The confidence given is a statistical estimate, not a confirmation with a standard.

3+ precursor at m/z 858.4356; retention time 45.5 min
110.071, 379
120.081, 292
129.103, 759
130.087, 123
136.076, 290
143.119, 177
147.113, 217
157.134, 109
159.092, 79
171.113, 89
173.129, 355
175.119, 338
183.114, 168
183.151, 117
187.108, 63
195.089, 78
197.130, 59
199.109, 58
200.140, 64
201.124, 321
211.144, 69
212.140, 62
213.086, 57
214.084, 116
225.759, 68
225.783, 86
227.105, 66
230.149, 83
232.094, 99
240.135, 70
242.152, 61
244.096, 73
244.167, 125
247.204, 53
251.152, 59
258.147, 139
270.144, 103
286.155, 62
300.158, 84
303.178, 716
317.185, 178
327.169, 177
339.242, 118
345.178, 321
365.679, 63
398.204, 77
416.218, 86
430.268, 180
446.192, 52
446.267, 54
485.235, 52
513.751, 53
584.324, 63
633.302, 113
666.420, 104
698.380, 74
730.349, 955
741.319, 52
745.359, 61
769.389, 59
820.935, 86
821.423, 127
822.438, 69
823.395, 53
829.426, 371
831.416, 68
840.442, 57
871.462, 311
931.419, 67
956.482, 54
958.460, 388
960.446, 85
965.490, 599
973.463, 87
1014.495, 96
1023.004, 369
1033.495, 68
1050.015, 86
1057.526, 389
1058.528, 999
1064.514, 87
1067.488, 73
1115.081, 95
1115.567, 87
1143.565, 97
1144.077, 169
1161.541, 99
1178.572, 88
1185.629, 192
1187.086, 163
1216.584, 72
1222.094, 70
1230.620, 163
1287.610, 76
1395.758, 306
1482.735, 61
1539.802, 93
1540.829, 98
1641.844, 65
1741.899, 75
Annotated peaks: 175.119 = y1, 303.178 = y2, 633.302 = y5, 730.349 = y6, 365.679 = y6^2, 829.426 = y7, 958.460 = y8, 1057.526 = y9, 1185.629 = y10, 1395.758 = y12, 698.380 = y12^2, 1539.802 = y14, 820.935 = y15^2, 1741.899 = y16, 871.462 = y16^2, 965.490 = y18^2, 1023.004 = y19^2, 1058.528 = y20^2, 1115.081 = y21^2, 1143.565 = y22^2, 1187.086 = y23^2, 1230.620 = y24^2, 201.124 = b2, 345.178 = b4, 286.155 = y2-NH3, 956.482 = y18-H2O^2, 1014.495 = y19-NH3^2, 1050.015 = y20-NH3^2, 1178.572 = y23-NH3^2, 1222.094 = y24-NH3^2, 183.114 = b2-H2O, 270.144 = b3-H2O, 327.169 = b4-H2O, 173.129 = a2, 317.185 = a4, 143.119 = int(GI-CO), 171.113 = int(GI), 183.151 = int(PI-CO), 197.130 = int(VP), 211.144 = int(PI), 214.084 = int(SSG-H2O), 232.094 = int(SSG), 240.135 = int(SGI-H2O), 242.152 = int(GIA), 258.147 = int(SGI), 300.158 = int(IAD), 339.242 = int(PIK), 666.420 = int(PIKVEV), 1144.077 = y22^2 isotope
Call: ISSGIADGMTTGSPIKVEVPNTDQR (0.99)
Intensity explained: 66%
Bond coverage: 19 of 24
Neutral mass: 2572.285 Da

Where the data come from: The enzyme used for digestion was trypsin. MS2 fragmentation method: HCD.